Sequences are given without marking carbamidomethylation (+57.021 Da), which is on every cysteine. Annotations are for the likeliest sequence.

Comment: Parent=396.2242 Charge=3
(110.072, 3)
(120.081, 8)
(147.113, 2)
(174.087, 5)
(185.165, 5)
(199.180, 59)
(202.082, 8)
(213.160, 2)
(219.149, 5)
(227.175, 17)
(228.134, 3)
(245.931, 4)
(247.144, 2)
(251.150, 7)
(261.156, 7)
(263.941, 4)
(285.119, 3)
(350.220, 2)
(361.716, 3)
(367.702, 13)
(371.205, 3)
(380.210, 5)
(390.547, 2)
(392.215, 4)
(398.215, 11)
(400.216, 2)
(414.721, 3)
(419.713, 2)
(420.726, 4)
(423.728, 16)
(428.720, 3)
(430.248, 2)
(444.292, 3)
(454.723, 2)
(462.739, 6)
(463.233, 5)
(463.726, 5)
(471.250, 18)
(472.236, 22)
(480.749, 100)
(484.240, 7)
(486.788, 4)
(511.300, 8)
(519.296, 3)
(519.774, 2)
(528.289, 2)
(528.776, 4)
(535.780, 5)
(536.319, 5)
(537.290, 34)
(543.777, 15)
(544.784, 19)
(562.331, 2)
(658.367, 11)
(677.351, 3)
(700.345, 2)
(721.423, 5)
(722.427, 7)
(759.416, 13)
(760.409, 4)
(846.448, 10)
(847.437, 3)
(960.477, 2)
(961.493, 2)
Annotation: y1 (147.113) | y2 (261.156) | y3 (398.215) | y4 (511.300) | y5 (658.367) | y6 (759.416) | y6 2+ (380.210) | y7 (846.448) | y7 2+ (423.728) | y8 2+ (480.749) | y9 2+ (537.290) | b2 (227.175) | y6-H2O 2+ (371.205) | y7-H2O 2+ (414.721) | y8-NH3 2+ (472.236) | y9-H2O 2+ (528.289) | y9-NH3 2+ (528.776) | a2 (199.180) | p-NH3 3+ (390.547) | int(NS-CO) (174.087) | int(NS) (202.082) | int(IN) (228.134) | int(LH) (251.150) | Imm-H (110.072) | Imm-F (120.081)
Possible identities:
#1 LINSTFLHNK (0.99)
Mods: none
Matched intensity: 66%
Measured neutral mass: 1185.651 Da
Order taken from the database: none

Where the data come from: Sample conditions: run type: standard. Note that fragmentation was by HCD. Source: synthetic peptides.